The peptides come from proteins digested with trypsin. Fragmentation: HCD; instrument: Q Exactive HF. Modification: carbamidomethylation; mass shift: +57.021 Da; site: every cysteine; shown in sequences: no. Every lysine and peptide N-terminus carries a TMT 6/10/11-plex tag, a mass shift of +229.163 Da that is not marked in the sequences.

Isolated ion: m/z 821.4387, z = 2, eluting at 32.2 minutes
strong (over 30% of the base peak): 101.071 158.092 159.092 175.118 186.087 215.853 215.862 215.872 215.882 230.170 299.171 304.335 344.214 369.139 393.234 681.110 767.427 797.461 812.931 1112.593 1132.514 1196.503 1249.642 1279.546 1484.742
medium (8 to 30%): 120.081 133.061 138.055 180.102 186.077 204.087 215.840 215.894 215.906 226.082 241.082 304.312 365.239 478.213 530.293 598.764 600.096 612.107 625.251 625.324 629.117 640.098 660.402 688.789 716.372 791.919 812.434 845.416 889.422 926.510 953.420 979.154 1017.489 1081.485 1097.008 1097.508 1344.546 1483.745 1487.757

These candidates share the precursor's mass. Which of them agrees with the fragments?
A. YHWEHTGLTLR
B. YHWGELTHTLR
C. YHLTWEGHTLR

A (YHWEHTGLTLR).

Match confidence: very high
Fragment matches:
| m/z | ion |
|---|---|
| 158.09 | y1-NH3 |
| 159.09 | immonium W |
| 175.12 | y1 |
| 230.17 | tag ion |
| 365.24 | a1 |
| 393.23 | b1 |
| 530.29 | b2 |
| 625.32 | y10 2+ |
| 660.40 | y6 |
| 716.37 | b3 |
| 797.46 | y7 |
| 812.43 | precursor-H2O 2+ |
| 812.93 | precursor-NH3 2+ |
| 845.42 | b4 |
| 926.51 | y8 |
| 1112.59 | y9 |
| 1249.64 | y10 |